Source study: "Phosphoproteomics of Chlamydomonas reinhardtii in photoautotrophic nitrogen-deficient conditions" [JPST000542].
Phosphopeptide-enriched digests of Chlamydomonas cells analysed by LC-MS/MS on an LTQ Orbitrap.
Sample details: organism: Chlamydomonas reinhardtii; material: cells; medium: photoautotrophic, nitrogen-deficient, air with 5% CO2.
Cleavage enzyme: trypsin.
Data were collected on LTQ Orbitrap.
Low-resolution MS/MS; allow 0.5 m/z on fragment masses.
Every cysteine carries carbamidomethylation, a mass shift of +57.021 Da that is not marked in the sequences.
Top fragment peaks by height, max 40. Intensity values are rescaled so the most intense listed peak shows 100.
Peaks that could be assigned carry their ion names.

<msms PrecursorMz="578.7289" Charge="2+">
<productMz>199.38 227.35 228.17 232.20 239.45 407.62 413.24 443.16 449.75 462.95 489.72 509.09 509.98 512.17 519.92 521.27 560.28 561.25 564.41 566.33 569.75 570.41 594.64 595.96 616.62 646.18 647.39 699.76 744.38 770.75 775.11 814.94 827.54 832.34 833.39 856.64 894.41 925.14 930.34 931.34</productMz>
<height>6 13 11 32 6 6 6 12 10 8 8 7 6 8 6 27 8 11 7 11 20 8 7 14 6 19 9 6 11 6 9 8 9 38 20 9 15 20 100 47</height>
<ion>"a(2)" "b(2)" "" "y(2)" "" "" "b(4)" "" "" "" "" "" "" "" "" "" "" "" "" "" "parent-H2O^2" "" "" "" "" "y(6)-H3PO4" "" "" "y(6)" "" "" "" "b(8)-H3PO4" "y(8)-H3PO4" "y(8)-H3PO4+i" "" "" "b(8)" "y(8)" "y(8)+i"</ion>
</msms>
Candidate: LLGEDS(ph)DDGR [90%]
Modified residues: phosphorylation on S6
Elemental formula: C42H70N13O23P
Monoisotopic mass: 1155.4445 Da
Matched intensity: 58%
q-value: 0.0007
Order not shown by the fragments: G3-E4, D5-D8, G9-R10